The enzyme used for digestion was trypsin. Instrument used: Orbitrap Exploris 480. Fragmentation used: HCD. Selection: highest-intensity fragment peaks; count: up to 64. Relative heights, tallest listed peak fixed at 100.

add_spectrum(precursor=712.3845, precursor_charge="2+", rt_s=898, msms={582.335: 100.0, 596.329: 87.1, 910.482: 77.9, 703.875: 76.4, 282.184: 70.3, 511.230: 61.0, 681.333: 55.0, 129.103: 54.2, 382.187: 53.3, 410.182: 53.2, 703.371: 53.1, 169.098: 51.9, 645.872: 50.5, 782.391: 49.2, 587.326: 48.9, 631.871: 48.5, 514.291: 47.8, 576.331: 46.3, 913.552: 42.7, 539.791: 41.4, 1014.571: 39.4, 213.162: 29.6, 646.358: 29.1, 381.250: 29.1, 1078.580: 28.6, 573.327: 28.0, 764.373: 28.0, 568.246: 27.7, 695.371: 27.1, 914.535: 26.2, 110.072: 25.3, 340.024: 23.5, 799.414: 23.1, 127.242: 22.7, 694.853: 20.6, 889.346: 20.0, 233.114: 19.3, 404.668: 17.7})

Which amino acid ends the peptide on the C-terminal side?
Aspartate, written D.

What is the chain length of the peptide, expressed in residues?
Length: 14 residues.

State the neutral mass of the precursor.
Taking the proton mass 1.00728 off the m/z and then multiplying by 2 gives 1422.754 Da.

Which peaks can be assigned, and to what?
233.114: y2 +VD
514.291: y5 +PAI
913.552: y9
1014.571: y10 +T
576.331: y11^2 +H
410.182: b4
511.230: b5 +T
568.246: b6 +G
681.333: b7 +L
782.391: b8 +T
910.482: b9 +K
1078.580: b11 +PA
539.791: b11^2
596.329: b12^2 +I
645.872: b13^2 +V
764.373: b8-H2O
587.326: b12-H2O^2
382.187: a4
703.371: prec-H2O^2
703.875: prec-NH3^2
169.098: internal PA
213.162: internal IV
282.184: internal PAI
381.250: internal PAIV
110.072: Imm-H

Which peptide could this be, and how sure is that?
TGNHTGLTKPAIVD [99%]

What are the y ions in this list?
y2, y5, y9, y10 and y11.